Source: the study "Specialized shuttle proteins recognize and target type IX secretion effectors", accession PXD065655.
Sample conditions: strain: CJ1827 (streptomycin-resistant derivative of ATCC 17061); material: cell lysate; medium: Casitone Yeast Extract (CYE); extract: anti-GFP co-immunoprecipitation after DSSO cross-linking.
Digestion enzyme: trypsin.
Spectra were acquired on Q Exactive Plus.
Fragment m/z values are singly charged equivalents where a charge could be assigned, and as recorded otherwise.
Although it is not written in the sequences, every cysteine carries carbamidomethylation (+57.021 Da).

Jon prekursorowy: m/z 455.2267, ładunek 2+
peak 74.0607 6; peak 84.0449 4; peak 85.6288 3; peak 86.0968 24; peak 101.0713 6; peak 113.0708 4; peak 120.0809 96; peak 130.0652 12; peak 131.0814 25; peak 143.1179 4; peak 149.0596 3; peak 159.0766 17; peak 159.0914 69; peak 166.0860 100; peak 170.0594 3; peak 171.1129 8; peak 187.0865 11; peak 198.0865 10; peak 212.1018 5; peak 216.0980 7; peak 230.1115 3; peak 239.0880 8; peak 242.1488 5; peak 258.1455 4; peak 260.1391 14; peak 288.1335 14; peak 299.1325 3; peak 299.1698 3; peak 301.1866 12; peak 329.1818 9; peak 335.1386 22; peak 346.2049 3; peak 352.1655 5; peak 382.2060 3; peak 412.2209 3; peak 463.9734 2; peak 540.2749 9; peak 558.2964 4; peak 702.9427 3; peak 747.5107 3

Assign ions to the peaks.
y1 166.0860; y2 352.1655; b2 159.0766; b3 216.0980; b4 329.1818; b3-H2O 198.0865; b6-H2O 540.2749; a2 131.0814; a4 301.1866; internal-GL-CO 143.1179; internal-GL 171.1129; internal-QT-H2O 212.1018; internal-QT 230.1115; internal-LQ 242.1488; internal-SGL 258.1455; internal-TW-CO 260.1391; internal-TW 288.1335; internal-GLQ 299.1698; Imm-T 74.0607; Imm-Q-NH3 84.0449; Imm-L/I 86.0968; Imm-Q 101.0713; Imm-F 120.0809; Imm-W 159.0914

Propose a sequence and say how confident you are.
ASGLQTWF
Estimated confidence: near certain

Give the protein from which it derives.
TonB-dependent siderophore receptor (Fjoh_4221, A5FC34), residues 403 to 410.

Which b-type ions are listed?
b2, b3 and b4.